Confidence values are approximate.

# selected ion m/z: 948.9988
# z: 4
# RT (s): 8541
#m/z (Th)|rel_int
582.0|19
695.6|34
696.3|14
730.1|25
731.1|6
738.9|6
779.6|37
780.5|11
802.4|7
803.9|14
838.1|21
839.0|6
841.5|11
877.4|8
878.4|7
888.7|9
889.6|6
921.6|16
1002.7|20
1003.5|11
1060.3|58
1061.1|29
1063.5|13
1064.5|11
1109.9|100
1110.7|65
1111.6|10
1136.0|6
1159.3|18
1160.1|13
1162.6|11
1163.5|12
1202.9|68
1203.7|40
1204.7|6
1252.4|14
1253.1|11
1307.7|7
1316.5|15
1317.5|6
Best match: [TMT6plex]-GLTDNFADVQVSVVDC[Nethylmaleimide]PDLTK[TMT6plex]EPFTFPVR
Chance of being right: 0.90
Modified residues: a TMT 6/10/11-plex tag on the N-terminus, N-ethylmaleimide on C16 and a TMT 6/10/11-plex tag on K21 | Calculated mass: 3791.9486 Da | Error: +4.6 ppm | Share of listed intensity explained: 52% | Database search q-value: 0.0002 | From protein: Ester hydrolase C11orf54 homolog (Q91V76) | Protein positions: 23-51
Fragment matches: {"b11++": 695.6, "b12++": 738.9, "y18+++": 802.4, "b14++": 838.1, "b6": 877.4, "y13++": 888.7, "y14++": 1002.7, "y15++": 1060.3, "b8": 1063.5, "b8 isotope": 1064.5, "y16++": 1109.9, "y17++": 1159.3, "b9": 1162.6, "y18++": 1202.9, "y19++": 1252.4, "y20++": 1316.5}

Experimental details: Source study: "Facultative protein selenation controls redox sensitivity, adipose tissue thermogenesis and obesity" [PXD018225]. Organism of origin: Mus musculus. Proteins were digested with trypsin. These are CID spectra acquired on LTQ Orbitrap Velos. MS2 resolution: low (0.5 m/z tolerance).